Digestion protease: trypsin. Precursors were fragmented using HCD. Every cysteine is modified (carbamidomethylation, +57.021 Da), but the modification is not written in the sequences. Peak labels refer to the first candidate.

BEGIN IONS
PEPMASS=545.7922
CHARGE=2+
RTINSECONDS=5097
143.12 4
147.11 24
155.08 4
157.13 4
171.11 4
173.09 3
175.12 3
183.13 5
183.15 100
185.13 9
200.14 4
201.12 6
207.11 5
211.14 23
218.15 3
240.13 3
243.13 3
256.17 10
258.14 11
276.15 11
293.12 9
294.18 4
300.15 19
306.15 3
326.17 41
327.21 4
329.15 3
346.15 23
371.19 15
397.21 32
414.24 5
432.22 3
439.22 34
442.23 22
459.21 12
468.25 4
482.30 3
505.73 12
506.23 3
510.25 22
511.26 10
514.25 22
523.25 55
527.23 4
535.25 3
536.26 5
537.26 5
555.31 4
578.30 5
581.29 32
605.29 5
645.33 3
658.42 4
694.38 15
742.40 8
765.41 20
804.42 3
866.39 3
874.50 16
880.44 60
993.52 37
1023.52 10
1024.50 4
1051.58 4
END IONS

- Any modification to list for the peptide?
  Nope.

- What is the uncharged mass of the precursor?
  A neutral mass of 1089.570 Da follows from (m/z − 1.00728) × 2.

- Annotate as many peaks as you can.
  y1 at 147.11; y2 at 276.15; y3 at 439.22; y4 at 510.25; y5 at 581.29; y6 at 694.38; y7 at 765.41; y8 at 880.44; y9 at 993.52; b2 at 211.14; b3 at 326.17; b4 at 397.21; y2-H2O at 258.14; a2 at 183.15; int(AI-CO) at 157.13; int(AI) at 185.13; int(AIA) at 256.17; int(YE) at 293.12; int(LDA) at 300.15; int(AAY) at 306.15; int(DAIA) at 371.19

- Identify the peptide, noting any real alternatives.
  PLDAIAAYEK (99%)

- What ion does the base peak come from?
  The peak at m/z 183.15 is a2: the first 2 residues (PL), charge 1+, minus CO.

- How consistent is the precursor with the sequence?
  Calculated m/z 545.7926 implies an error of -0.7 ppm.

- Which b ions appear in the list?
  b2, b3 and b4.

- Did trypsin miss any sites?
  No, none.